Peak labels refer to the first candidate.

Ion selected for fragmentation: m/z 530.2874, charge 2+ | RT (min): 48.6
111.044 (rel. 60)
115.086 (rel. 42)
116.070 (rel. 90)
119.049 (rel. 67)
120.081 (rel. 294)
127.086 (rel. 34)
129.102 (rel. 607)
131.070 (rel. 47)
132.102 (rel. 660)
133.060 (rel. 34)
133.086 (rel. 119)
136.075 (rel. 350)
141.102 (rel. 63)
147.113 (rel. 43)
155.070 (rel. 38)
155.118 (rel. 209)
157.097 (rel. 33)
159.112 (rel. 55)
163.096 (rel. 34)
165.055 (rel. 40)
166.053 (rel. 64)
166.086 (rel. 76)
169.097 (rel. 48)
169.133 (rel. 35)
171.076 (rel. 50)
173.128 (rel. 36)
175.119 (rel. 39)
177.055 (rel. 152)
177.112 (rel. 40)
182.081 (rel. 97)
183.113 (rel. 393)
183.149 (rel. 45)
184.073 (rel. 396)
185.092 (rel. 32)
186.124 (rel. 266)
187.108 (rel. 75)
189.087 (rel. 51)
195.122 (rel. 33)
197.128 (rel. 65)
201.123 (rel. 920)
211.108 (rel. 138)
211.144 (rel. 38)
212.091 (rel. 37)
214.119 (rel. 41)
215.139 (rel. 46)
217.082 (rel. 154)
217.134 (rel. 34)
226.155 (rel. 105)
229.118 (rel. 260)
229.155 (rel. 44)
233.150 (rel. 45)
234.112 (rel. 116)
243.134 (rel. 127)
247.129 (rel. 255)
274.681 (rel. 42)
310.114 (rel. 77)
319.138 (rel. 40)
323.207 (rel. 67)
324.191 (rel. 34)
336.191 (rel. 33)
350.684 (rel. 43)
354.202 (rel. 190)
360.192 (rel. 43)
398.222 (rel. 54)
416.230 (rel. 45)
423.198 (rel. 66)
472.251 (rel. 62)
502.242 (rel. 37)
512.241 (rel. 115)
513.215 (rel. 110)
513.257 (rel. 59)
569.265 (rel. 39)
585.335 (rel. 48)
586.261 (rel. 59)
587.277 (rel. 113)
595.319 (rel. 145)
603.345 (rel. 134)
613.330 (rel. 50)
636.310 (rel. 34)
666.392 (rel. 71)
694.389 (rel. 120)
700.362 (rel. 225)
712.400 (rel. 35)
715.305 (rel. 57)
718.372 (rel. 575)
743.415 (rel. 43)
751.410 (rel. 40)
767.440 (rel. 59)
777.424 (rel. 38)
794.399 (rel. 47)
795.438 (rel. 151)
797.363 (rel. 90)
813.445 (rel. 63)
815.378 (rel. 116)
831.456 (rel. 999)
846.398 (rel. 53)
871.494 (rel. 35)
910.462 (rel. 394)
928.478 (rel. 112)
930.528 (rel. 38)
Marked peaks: [(132.10, "y1"), (189.09, "internal-TD-CO"), (201.12, "a2"), (211.11, "b2-H2O"), (217.08, "internal-TD"), (229.12, "b2"), (247.13, "y2"), (324.19, "b3-H2O"), (350.68, "y6-H2O++"), (398.22, "b7-H2O++"), (416.23, "y7++"), (472.25, "internal-DRVT"), (585.34, "y5-H2O"), (595.32, "b5-H2O"), (603.35, "y5"), (613.33, "b5"), (694.39, "b6-H2O"), (700.36, "y6-H2O"), (712.40, "b6"), (718.37, "y6"), (795.44, "b7-H2O"), (813.45, "b7"), (831.46, "y7"), (910.46, "b8-H2O"), (928.48, "b8"), (930.53, "y8")]
Best hit: EVIDRVTDL
Estimated probability: 0.99
Runners-up: none close
Elemental formula: C45H78N12O17
Intensity explained: 47%
Backbone bonds with an ion: 8 of 8
Taxon: Homo sapiens

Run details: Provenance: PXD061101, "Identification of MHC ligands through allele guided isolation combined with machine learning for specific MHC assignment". Sample origin: Homo sapiens. Note that the peptides were measured with no protease digestion. Fragment spectra were generated by HCD and measured on Q Exactive.